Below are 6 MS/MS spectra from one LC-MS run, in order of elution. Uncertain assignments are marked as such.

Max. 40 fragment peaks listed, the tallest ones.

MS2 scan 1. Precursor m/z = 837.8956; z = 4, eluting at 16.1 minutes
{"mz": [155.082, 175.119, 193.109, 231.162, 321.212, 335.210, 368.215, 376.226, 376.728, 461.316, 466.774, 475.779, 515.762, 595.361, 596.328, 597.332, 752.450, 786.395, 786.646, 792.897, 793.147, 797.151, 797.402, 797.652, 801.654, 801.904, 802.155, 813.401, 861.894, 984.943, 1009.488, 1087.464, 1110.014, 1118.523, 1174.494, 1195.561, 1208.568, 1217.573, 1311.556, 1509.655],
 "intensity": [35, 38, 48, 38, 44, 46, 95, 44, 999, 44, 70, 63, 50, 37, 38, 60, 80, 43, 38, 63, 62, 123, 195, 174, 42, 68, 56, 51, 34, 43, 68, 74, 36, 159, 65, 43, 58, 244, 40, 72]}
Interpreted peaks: y1+ +R = 175.119, y17+ = 1087.464
Leading candidate: [TMTpro]-AHTPT[Phospho]PGIYMGRPTHSGGGGGGGGGGGGGGGGGGGR selected as M+2 - 0.20; or [TMTpro]-AHTPTPGIY[Phospho]MGRPTHSGGGGGGGGGGGGGGGGGGGR selected as M+2 - 0.15; or [TMTpro]-AHT[Phospho]PTPGIYMGRPTHSGGGGGGGGGGGGGGGGGGGR selected as M+2 - 0.10; or [TMTpro]-AHTPTPGIYMGRPTHS[Phospho]GGGGGGGGGGGGGGGGGGGR selected as M+2 - 0.10
The peaks do not settle the modification site.

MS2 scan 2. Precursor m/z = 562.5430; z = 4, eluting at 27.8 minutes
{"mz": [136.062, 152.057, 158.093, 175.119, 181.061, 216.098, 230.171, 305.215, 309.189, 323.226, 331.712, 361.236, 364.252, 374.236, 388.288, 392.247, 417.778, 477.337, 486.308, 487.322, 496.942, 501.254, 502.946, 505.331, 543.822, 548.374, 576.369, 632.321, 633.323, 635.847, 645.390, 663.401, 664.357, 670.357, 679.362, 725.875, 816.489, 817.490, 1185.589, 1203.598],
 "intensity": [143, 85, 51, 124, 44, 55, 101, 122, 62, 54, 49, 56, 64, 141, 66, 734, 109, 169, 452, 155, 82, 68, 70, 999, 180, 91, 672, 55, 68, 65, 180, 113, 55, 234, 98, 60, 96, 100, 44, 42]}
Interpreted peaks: y1+ +R = 175.119, y3++ +NK[TMTpro] = 361.236, y4++ +L = 417.778, y5++ +H = 486.308, y6++ +D = 543.822, b1+ +[TMTpro]-S = 392.247, b2+ +L = 505.331, b3+ +A = 576.369, b4+ +S = 663.401, y1-NH3+ = 158.093, y8-H3PO4++ = 635.847, y9-H3PO4++ = 679.362, b2-H2O+ = 487.322, b4-H2O+ = 645.390, a1+ = 364.252, a2+ = 477.337, a3+ = 548.374, internal SQ = 216.098, cleaved tag = 305.215
Leading candidate: [TMTpro]-SLASQSS[Phospho]DDHLNK[TMTpro]R selected as M+1 - 0.80; or [TMTpro]-SLASQS[Phospho]SDDHLNK[TMTpro]R selected as M+1 - 0.15
The peaks do not settle the modification site.

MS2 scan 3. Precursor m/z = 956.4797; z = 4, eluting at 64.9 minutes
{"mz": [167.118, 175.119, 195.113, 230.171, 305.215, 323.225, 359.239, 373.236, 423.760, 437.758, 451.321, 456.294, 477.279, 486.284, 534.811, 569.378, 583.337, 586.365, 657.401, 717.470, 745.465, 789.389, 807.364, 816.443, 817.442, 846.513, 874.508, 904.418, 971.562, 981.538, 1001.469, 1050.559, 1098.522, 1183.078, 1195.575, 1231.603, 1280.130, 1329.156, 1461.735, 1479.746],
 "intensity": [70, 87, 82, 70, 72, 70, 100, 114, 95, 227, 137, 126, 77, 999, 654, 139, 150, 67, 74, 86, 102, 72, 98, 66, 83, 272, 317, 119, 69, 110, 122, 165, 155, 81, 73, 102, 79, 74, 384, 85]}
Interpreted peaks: y1+ +R = 175.119, y3+ +LA = 359.239, y4+ +P = 456.294, y5+ +L = 569.378, y9+ = 981.538, b5+ = 745.465, b5++ = 373.236, b6+ +E = 874.508, b6++ = 437.758, b7+ +P = 971.562, b7++ = 486.284, b8++ +P = 534.811, b9++ +P = 583.337, y10-H3PO4+ = 1050.559, y14-H3PO4+ = 1461.735, y22-H3PO4++ = 1183.078, y23-H3PO4++ = 1231.603, y24-H3PO4++ = 1280.130, b3-NH3+ = 586.365, b4-NH3+ = 657.401, b7-H2O++ = 477.279, a5+ = 717.470, a6+ = 846.513, internal PP-CO = 167.118, internal PP = 195.113, cleaved tag = 305.215
Leading candidate: [TMTpro]-RAAAAEPPPPPPPPPREDDPAQDS[Phospho]GPEELPLAR selected as M+1 - 0.90

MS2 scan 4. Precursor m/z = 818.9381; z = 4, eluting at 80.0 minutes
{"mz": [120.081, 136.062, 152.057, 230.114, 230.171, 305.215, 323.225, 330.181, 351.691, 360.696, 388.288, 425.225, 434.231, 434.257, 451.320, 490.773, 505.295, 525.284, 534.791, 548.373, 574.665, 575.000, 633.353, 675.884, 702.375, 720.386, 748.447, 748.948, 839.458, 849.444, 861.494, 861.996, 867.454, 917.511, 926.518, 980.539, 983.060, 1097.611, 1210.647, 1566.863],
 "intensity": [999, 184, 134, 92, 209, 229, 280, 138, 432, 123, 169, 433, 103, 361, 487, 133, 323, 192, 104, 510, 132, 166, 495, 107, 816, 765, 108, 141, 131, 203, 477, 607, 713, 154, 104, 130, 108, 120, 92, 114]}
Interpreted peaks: y1+ +K[TMTpro] = 451.320, b1+ +[TMTpro]-E = 434.257, b2+ +A = 505.295, b3+ +Q = 633.353, b4+ +S = 720.386, b5+ +F = 867.454, b6+ +I = 980.539, y8-H3PO4++ = 748.447, y10-H3PO4++ = 861.494, b4-H2O+ = 702.375, b5-H2O+ = 849.444, a5+ = 839.458, internal SAA = 230.114, imm F = 120.081, cleaved tag = 305.215, y8-H3PO4++ isotope = 748.948, y10-H3PO4++ isotope = 861.996
Leading candidate: [TMTpro]-EAQSFISAAIEPES[Phospho]GK[TMTpro]SNERK[TMTpro] selected as M+2 - 0.55; or [TMTpro]-EAQSFISAAIEPESGK[TMTpro]S[Phospho]NERK[TMTpro] selected as M+2 - 0.35
The peaks do not settle the modification site.

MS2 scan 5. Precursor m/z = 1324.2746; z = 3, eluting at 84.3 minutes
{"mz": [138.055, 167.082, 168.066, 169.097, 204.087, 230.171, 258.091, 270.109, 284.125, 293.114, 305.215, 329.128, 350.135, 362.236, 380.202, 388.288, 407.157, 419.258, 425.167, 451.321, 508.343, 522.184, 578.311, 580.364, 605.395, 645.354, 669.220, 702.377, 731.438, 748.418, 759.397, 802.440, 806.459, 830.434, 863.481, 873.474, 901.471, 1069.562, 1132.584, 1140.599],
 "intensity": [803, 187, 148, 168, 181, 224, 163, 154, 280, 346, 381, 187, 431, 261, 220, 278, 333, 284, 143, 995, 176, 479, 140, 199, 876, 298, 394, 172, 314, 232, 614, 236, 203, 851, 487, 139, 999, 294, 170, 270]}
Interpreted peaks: y1+ +K[TMTpro] = 451.321, y2+ +G = 508.343, y3+ +P = 605.395, b1+ +[TMTpro]-G = 362.236, b2+ +G = 419.258, b4+ +PE = 645.354, b5+ +G = 702.377, b6+ +G = 759.397, b7+ +A = 830.434, b8+ +A = 901.471, b10+ +PA = 1069.562, b11+ +A = 1140.599, y5-H3PO4+ = 731.438, a7+ = 802.440, a8+ = 873.474, internal AP = 169.097, internal PC[Carbamidomethyl] = 258.091, internal GPE = 284.125, internal APC[Carbamidomethyl] = 329.128, cleaved tag = 305.215
Leading candidate: [TMTpro]-GGPEGGAAPAAPC[Carbamidomethyl]AAGSGPADTEMEEVFDHGS[Phospho]PGK[TMTpro] selected as M+1 - 0.90

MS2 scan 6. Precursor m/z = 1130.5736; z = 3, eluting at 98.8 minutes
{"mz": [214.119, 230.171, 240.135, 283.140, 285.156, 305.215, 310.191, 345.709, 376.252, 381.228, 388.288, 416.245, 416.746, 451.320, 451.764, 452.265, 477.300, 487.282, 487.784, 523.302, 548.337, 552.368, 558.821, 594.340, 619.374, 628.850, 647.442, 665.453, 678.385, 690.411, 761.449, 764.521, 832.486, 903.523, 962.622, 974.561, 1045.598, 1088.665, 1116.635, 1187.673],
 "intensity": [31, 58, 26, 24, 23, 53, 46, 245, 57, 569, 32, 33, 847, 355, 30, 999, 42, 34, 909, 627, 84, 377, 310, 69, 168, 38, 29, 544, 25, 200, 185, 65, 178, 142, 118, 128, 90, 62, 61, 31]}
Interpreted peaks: y1+ +K[TMTpro] = 451.320, y2+ +T = 552.368, y3+ +L = 665.453, y4+ +V = 764.521, y6+ +PT = 962.622, b1+ +[TMTpro]-A = 376.252, b2+ +T = 477.300, b3+ +A = 548.337, b4+ +A = 619.374, b5+ +A = 690.411, b6+ +A = 761.449, b7+ +A = 832.486, b8+ +A = 903.523, b9+ +A = 974.561, b10+ +A = 1045.598, b11+ +A = 1116.635, b12+ +A = 1187.673, y3-H2O+ = 647.442, y8-H3PO4+ = 1088.665, internal AAA = 214.119, internal AAAA = 285.156, cleaved tag = 305.215
Leading candidate: [TMTpro]-ATAAAAAAAAAAS[Phospho]VASASSSSTAGS[Phospho]PTVLTK[TMTpro] selected as M+1 - 0.85

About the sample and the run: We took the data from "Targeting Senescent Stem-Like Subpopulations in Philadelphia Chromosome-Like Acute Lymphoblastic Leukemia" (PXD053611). The sample analysed here came from Mus musculus. The study looks for mechanisms of therapeutic escape in CRLF2-rearranged Ph-like acute lymphoblastic leukemia patient-derived xenografts treated in vivo with the JAK inhibitor ruxolitinib. Leukemia cells harvested at five treatment timepoints from two xenograft models were combined in one TMT16 phosphoproteomics pool. The pool was fractionated, and each run is one fraction. Sample details: run type: fraction series; material: leukemia cells from xenograft; health: CRLF2-rearranged Ph-like B-cell acute lymphoblastic leukemia; treatment: ruxolitinib in vivo; extract: TiO2 phosphopeptide enrichment; mixed channels: ruxolitinib 0, 3, 7, 28, 56 days in two xenograft models; fraction: 3. Proteins were subjected to digestion with trypsin. The mass spectrometer used was Q Exactive HF, with HCD as the fragmentation method.